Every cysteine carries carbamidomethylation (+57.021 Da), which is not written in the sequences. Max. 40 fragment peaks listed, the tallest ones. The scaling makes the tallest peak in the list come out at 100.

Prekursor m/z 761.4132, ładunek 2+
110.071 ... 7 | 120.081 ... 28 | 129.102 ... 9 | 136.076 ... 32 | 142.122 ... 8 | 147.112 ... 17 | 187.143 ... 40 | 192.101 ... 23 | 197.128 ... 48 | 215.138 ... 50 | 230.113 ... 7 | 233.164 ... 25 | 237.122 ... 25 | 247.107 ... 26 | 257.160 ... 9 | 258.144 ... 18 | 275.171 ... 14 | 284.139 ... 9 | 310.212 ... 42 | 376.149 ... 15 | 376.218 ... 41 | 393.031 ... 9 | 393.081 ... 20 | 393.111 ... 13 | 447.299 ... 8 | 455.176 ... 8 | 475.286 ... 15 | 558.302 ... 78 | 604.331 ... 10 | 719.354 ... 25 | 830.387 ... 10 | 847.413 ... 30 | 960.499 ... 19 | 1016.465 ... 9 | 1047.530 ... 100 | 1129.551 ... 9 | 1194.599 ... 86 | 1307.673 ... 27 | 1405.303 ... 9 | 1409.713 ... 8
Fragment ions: 147.112 (y1+), 275.171 (y2+), 376.218 (y3+), 604.331 (y5+), 719.354 (y6+), 847.413 (y7+), 960.499 (y8+), 1194.599 (y10+), 1307.673 (y11+), 215.138 (b2+), 475.286 (b4+), 1047.530 (b9+), 129.102 (y1-H2O+), 257.160 (y2-H2O+), 258.144 (y2-NH3+), 830.387 (y7-NH3+), 197.128 (b2-H2O+), 310.212 (b3-H2O+), 187.143 (a2+), 230.113 (int(TQ)), 120.081 (imm. F)
Possible peptides:
- ITLFSLQDEVTQK (high)
Modifications: none | Calculated mass: 1520.8086 Da | Matched intensity: 65% | Backbone bonds with an ion: 11 of 12

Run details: Origin (species): Schistosoma mansoni. The proteins had been digested by trypsin. Run on Q Exactive HF.